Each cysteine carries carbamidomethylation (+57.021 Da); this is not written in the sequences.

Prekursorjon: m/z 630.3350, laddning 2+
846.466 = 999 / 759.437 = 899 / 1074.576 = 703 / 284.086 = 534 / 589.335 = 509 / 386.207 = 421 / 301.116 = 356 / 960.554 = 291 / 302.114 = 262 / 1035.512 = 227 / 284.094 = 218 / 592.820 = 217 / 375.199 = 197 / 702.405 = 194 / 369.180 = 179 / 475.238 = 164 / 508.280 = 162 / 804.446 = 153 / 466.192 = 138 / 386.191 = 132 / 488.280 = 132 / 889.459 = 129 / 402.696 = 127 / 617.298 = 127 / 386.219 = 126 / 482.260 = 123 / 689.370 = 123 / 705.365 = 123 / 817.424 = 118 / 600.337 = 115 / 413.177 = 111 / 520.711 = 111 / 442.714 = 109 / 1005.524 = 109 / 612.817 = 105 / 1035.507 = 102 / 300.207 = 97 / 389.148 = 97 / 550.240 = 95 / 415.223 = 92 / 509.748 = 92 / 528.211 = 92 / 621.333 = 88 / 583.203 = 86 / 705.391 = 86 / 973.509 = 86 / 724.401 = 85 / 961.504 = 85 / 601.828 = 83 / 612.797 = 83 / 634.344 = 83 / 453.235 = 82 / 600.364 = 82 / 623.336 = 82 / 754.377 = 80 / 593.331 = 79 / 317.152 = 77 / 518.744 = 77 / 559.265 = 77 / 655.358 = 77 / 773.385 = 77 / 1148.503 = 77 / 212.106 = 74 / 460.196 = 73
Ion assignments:
| m/z | ion |
|---|---|
| 375.199 | y3 +AER |
| 488.280 | y4 +I |
| 589.335 | y5 +T |
| 702.405 | y6 +L |
| 759.437 | y7 +G |
| 846.466 | y8 +S |
| 1074.576 | y10 +DI |
| 601.828 | y11^2 +Q |
| 301.116 | b3 +GQD |
| 415.223 | y8-17^2 |
| 592.820 | y11-18^2 |
| 284.086 | b3-17 |
| 754.377 | b8-18 |
| 621.333 | precursor-18^2 |
First choice: GQDISGLTIAER
Confidence in the match: secure
PTMs: none
Precursor error: +2.9 ppm
Explained intensity: 45%
Bond coverage: 9 of 11
Protein match: RbsA-3, ribose ABC transporter, ATP-binding protein (rbsA-3, Q578Y2)
Position in protein: 331-342
Taxon: Brucella abortus

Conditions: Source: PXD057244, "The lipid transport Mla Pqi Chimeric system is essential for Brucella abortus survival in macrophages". The sample originates from Brucella abortus. Sample details: material: cell lysate; extract: Strep-tag affinity pull-down of MpcA (MagStrep XT beads). Enzyme used for proteolysis: trypsin. Note that the instrument was timsTOF Pro.